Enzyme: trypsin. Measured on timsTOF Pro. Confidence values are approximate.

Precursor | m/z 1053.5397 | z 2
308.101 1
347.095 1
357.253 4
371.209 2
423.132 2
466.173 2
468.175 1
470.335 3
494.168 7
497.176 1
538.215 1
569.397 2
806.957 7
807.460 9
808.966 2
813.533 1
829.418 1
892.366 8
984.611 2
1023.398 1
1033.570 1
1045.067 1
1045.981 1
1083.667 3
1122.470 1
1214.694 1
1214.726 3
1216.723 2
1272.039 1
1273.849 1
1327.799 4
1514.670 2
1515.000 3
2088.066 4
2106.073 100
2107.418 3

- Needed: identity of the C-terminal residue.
  K, lysine.

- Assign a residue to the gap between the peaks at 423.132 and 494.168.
  The gap comes to 71.036. The residue that fits is alanine (A), residue mass 71.037.

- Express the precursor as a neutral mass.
  That works out to 2105.065 Da: (m/z − 1.00728) × 2.

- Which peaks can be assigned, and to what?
  308.101 [b2] | 357.253 [y3] | 423.132 [b3] | 466.173 [a4] | 470.335 [y4] | 494.168 [b4] | 569.397 [y5] | 806.957 [y16++] | 807.460 [y16++ isotope] | 892.366 [b8] | 984.611 [y10] | 1023.398 [b9] | 1083.667 [y11] | 1122.470 [b10] | 1214.726 [y12] | 1327.799 [y13] | 2106.073 [precursor]

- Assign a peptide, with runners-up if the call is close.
  FC[Carbamidomethyl]DAPGMIMVTAGSVVLPLK
Est. probability: 99%
Other contenders: none

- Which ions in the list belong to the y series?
  y3, y4, y5, y10, y11, y12, y13 and y16.

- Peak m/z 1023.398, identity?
  The ion observed at m/z 1023.398 is b9. It represents the first 9 residues (FCDAPGMIM), charge 1+.

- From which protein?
  Complement C1q subcomponent subunit B (c1qb, A0A6P6M3M9, Carassius auratus), residues 243 to 262; it is shared, with other genes numbering 5.